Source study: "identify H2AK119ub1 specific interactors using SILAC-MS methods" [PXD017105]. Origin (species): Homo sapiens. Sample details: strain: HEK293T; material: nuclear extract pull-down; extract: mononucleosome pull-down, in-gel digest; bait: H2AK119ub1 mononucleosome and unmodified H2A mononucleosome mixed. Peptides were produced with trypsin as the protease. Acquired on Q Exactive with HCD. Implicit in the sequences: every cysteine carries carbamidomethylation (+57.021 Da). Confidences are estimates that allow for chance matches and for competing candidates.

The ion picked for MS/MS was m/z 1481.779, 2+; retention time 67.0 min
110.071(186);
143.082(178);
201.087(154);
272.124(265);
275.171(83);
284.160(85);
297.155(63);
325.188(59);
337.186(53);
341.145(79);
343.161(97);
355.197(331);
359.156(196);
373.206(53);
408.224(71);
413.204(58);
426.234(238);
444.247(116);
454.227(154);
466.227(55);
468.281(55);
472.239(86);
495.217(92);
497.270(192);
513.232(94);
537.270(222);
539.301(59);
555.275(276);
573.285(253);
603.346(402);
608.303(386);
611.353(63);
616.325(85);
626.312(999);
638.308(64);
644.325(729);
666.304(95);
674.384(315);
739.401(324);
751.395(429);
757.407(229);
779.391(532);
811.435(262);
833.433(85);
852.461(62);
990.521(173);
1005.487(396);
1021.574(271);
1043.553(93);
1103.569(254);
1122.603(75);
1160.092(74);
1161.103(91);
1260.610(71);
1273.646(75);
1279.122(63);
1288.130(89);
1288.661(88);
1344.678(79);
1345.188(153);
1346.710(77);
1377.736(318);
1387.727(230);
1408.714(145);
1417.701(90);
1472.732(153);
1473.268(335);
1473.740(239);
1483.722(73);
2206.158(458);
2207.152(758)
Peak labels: y2 = 275.17 | y5 = 603.35 | y6 = 674.38 | y7 = 811.44 | y9 = 1021.57 | y20 = 2206.16 | y20(2+) = 1103.57 | b2 = 143.08 | b3 = 272.12 | b4 = 359.16 | b5 = 472.24 | b6 = 573.29 | b7 = 644.33 | b8 = 757.41 | b10 = 1005.49 | b13 = 1260.61 | b26(2+) = 1344.68 | b27(2+) = 1408.71 | b4-H2O = 341.15 | b5-H2O = 454.23 | b6-H2O = 555.28 | b7-H2O = 626.31 | b8-H2O = 739.40 | a5 = 444.25 | a7 = 616.33 | precursor-NH3(2+) = 1473.27 | int AE = 201.09 | int SLTA = 373.21 | int SPQL = 426.23 | H immonium = 110.07 | b26(2+) M+1 = 1345.19 | y20 M+1 = 2207.15
Best candidate: AAESLTAIPEPASPQLLETPIHASQIQK with a sodium ion in place of a proton (+21.982 Da) (unlocalised) [0.90]
Protein match: Mediator of DNA damage checkpoint protein 1 (MDC1, Q14676); Species: Homo sapiens